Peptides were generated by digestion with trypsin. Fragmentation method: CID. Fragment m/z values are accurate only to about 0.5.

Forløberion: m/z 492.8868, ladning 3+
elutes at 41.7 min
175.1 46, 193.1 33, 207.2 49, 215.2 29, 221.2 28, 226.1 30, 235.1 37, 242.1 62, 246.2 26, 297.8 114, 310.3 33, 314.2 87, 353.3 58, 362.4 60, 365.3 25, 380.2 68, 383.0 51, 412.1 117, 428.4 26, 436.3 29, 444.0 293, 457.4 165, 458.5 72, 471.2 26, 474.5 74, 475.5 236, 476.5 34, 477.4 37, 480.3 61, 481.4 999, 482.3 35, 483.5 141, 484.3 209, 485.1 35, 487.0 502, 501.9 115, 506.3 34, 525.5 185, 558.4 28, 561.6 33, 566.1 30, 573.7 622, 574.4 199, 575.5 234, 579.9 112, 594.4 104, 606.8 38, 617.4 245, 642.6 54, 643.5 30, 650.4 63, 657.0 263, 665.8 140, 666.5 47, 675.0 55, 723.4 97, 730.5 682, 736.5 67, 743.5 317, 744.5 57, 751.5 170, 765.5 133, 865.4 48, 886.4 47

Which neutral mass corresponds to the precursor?
That works out to 1475.639 Da: (m/z − 1.00728) × 3.

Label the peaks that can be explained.
ion	m/z
b2-H2O	226.1
y4^2+	297.8
y2	310.3
b3-NH3	314.2
y5^2+	362.4
y9^3+	412.1
b4	428.4
y6^2+	444.0
y3	457.4
prec-H2O^3+	487.0
b8-H2O^2+	501.9
y7^2+	525.5
y8^2+	573.7
b9-H2O^2+	575.5
y4	594.4
y9^2+	617.4
b10-H2O^2+	657.0
b10^2+ or y10-H2O^2+	665.8
y10^2+	675.0
y5	723.4
y6	886.4

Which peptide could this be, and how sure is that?
QDSPYYEHFYK - 99%

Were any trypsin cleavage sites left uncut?
No missed cleavages.

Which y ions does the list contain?
y2, y3, y4, y5, y6, y7, y8, y9 and y10.

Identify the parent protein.
Glycosyl transferase CAP10 domain-containing protein (A0A8W8JUZ7), residues 399 to 409.

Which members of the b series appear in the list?
b4.